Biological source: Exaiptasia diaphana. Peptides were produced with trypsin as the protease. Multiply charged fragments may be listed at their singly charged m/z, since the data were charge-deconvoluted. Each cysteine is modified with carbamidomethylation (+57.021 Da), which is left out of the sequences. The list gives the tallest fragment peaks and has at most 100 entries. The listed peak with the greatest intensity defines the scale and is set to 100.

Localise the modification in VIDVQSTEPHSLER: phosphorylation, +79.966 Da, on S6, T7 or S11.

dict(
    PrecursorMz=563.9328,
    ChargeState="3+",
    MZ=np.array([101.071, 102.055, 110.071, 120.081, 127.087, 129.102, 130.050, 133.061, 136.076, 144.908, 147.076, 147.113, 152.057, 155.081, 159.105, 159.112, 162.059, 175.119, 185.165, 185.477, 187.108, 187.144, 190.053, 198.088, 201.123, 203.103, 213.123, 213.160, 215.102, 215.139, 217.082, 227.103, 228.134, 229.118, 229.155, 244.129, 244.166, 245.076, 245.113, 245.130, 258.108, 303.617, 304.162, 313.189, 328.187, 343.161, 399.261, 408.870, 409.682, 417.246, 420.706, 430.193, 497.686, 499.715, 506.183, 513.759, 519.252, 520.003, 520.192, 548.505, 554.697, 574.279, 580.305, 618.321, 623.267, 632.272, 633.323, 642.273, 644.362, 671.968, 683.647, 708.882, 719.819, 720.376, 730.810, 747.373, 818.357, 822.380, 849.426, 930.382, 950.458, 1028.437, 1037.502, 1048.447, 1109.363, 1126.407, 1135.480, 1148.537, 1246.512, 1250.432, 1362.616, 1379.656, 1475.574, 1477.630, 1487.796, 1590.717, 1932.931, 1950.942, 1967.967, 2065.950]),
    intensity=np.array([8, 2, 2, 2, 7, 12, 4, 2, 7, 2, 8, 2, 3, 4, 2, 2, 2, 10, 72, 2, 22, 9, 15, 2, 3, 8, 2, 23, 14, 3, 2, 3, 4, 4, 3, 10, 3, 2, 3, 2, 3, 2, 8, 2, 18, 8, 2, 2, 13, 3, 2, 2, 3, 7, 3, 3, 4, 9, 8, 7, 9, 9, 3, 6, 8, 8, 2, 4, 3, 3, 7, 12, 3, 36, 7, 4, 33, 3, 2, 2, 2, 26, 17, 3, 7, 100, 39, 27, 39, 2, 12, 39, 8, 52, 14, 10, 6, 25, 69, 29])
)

The modification sits at S11, so the peptide is VIDVQSTEPHS[Phospho]LER. Agreement with y6++ at 409.682 and y6 at 818.357 is found for S11 but not for T7. The modification must be on S11, not on S6, to fit y6++ at 409.682, y6 at 818.357 and y8 at 1048.447.

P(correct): 99%
Peak identities: a2 = 185.165, y12 = 1477.630, y10-NH3 = 1246.512, y9 = 1135.480, y12-H3PO4 = 1379.656, y6-H3PO4 = 720.376, y6 = 818.357, b2 = 213.160, DV-CO internal = 187.108, b3 = 328.187, y9-H3PO4 = 1037.502, DV internal = 215.102, y6++ = 409.682, y11 = 1362.616, y1 = 175.119, y13 = 1590.717, y10-H2O++ = 623.267, y10++ = 632.272, DVQ internal = 343.161, y2 = 304.162, immonium Q = 101.071, y12-NH3++ = 730.810, ID internal = 229.118, VQ internal = 228.134, y9-H3PO4++ = 519.252, y3 = 417.246, ID-CO internal = 201.123, EP internal = 227.103, y8 = 1048.447, y7-H3PO4 = 849.426, immonium H = 110.071, DVQS internal = 430.193, immonium E = 102.055